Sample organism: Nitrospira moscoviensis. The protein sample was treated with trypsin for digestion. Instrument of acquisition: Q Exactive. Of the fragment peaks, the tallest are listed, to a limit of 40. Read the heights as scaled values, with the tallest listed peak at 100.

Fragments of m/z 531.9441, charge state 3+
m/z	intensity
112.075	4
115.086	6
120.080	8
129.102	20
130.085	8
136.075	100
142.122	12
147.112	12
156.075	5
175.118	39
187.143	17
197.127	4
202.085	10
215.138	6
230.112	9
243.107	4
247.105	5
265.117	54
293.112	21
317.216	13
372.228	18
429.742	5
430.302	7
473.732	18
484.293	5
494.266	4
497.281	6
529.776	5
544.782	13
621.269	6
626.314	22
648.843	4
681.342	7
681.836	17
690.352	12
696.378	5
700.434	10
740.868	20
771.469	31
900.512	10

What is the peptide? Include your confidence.
ITQYTEDELLGRR
Match probability: 99%

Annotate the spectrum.
136.075 → immonium Y
175.118 → y1
187.143 → a2
197.127 → b2-18
215.138 → b2
230.112 → int TQ
247.105 → int YT-18
265.117 → int YT
372.228 → y6(2+)
429.742 → y7(2+)
484.293 → y4-17
494.266 → y8(2+)
544.782 → y9(2+)
626.314 → y10(2+)
681.342 → y11-18(2+)
681.836 → y11-17(2+)
690.352 → y11(2+)
740.868 → y12(2+)

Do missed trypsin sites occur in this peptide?
1 left uncut: after R12.

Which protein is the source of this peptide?
Nitrogen regulation protein B (NITMOv2_3971, A0A0K2GHC1), residues 323 to 335.

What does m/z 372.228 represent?
m/z 372.228 = y6(2+); the last 6 residues (ELLGRR), charge 2+.